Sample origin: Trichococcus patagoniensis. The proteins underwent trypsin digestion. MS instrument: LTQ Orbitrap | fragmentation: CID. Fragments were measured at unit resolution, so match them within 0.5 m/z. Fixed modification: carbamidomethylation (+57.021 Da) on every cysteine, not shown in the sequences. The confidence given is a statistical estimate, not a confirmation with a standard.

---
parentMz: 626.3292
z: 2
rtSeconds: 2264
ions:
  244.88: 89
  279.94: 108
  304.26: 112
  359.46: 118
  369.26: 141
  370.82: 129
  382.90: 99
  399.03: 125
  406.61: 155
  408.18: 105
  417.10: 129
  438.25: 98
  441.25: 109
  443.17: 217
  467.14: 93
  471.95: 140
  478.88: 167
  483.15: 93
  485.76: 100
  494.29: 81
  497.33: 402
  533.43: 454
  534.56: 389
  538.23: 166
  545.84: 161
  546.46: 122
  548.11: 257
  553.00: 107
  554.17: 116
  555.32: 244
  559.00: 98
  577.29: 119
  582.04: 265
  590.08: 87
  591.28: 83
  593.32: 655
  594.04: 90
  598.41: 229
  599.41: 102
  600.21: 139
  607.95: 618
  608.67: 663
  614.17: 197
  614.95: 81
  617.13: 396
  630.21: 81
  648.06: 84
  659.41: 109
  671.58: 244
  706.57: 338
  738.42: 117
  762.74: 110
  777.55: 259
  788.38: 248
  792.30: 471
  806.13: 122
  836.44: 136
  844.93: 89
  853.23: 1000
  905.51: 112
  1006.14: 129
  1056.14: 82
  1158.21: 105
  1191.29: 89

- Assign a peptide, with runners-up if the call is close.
  ANNVFLFEAAR, probability 99%

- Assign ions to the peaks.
  b4 = 399.03 | y5 = 593.32 | precursor-H2O 2+ = 617.13 | b6 = 659.41 | y6 = 706.57 | b7-H2O = 788.38 | y7 = 853.23

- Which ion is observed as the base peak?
  m/z 853.23 is due to y7, that is, the last 7 residues (FLFEAAR), charge 1+.

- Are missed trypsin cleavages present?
  None.

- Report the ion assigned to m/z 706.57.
  m/z 706.57 is identified as y6, representing the last 6 residues (LFEAAR), charge 1+.